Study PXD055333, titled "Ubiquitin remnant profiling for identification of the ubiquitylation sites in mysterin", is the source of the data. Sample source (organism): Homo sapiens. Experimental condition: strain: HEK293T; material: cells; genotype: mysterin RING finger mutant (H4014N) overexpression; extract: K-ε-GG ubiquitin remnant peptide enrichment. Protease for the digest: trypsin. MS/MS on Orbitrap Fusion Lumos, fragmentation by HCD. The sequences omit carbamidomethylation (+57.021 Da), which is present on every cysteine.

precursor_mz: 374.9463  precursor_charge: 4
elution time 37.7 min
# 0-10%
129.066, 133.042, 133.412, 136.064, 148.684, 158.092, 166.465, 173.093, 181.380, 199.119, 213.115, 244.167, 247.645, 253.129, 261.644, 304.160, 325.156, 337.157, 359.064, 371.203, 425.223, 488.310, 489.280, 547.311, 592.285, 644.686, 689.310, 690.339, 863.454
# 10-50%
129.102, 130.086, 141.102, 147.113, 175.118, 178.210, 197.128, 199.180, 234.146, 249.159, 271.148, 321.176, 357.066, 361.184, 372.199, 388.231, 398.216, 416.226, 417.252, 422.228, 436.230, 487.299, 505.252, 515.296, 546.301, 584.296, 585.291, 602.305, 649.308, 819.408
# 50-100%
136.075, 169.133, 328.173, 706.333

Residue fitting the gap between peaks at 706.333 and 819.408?
It works out to 113.075, which fits leucine or isoleucine (L/I) (residue mass 113.084).

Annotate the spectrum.
175.12 → y1
417.25 → y2
546.30 → y3
706.33 → y4
819.41 → y5
361.18 → y7+++
158.09 → b3++
416.23 → b4
515.30 → b5
689.31 → y4-NH3
398.22 → b4-H2O
388.23 → a4
487.30 → a5
133.04 → imm. C(cam)
136.08 → imm. Y

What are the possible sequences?
RGTTVYLCEK(gg)R
Conf.: 99%
Probably mixed in: NRGPPPSWGR, charge 3, m/z 375.20; its peaks: b2 271.15, b3 328.17, b4 425.22, y4 505.25, y5 602.31